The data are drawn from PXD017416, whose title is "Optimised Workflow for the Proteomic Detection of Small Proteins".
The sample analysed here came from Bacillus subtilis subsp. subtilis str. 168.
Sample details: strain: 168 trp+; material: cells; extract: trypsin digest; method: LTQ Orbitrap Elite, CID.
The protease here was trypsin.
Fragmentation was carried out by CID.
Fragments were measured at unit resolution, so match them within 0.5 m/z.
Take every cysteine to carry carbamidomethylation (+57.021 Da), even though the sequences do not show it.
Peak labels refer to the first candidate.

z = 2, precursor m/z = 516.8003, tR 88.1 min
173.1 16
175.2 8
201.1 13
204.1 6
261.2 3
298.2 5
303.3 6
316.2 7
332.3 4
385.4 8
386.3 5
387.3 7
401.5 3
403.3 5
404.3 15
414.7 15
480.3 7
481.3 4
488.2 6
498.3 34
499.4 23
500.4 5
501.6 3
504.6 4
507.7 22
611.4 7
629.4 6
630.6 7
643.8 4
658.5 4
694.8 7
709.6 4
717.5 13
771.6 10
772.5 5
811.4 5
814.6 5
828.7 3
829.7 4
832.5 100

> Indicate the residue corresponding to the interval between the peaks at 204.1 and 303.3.
The observed gap, 99.2, agrees with the residue mass of valine (V), 99.1.

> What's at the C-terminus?
Lysine, i.e. K.

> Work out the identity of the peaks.
| m/z | ion |
|---|---|
| 204.1 | y2 +GK |
| 303.3 | y3 +V |
| 404.3 | y4 +T |
| 630.6 | y6 +LL |
| 717.5 | y7 +S |
| 832.5 | y8 +D |
| 201.1 | b2 +SI |
| 316.2 | b3 +D |
| 403.3 | b4 +S |
| 629.4 | b6 +LL |
| 387.3 | y4-17 |
| 298.2 | b3-18 |
| 385.4 | b4-18 |
| 498.3 | b5-18 |
| 611.4 | b6-18 |
| 811.4 | b8-18 |
| 173.1 | a2 |
| 507.7 | precursor-18^2 |

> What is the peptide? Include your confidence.
SIDSLLTVGK
Estimated probability: 99%
Lower-ranked matches: none

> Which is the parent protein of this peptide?
Flagellum-specific ATP synthase (fliI, P23445), residues 148 to 157.